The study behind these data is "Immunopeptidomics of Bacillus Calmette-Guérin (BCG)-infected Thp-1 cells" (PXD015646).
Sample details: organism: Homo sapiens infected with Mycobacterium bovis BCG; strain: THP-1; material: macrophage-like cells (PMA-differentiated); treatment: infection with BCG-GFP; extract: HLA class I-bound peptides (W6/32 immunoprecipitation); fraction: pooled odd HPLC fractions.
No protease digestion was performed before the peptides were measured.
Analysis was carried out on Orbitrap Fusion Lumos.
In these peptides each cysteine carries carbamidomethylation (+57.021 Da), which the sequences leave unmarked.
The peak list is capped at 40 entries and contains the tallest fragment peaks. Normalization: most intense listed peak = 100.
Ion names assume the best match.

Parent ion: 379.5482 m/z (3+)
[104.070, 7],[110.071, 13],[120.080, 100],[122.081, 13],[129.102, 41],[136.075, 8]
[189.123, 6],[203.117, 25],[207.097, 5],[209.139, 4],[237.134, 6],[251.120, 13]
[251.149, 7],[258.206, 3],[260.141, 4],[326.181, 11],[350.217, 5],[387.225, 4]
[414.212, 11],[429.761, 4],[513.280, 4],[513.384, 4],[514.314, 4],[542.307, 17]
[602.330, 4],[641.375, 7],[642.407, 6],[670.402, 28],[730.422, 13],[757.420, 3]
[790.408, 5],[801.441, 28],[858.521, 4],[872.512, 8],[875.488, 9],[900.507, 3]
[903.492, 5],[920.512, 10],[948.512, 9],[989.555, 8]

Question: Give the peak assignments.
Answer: 189.123 (y2+ +VA), 326.181 (y3+ +H), 602.330 (y5+ +YI), 730.422 (y6+ +K), 858.521 (y7+ +K), 429.761 (y7++), 989.555 (y8+ +M), 948.512 (b7+), 251.120 (a2+), 920.512 (a7+), 209.139 (internal HV-CO), 237.134 (internal HV), 251.149 (internal IH), 260.141 (internal MK), 350.217 (internal IHV), 414.212 (internal YIH), 513.280 (internal YIHV), 542.307 (internal KYIH), 110.071 (imm(H)), 120.080 (imm(F)), 136.075 (imm(Y))

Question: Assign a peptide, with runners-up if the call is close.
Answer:
- FMKKYIHVA	firm

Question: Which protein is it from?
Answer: DNA replication licensing factor MCM3 (MCM3, P25205, Homo sapiens), residues 567 to 575.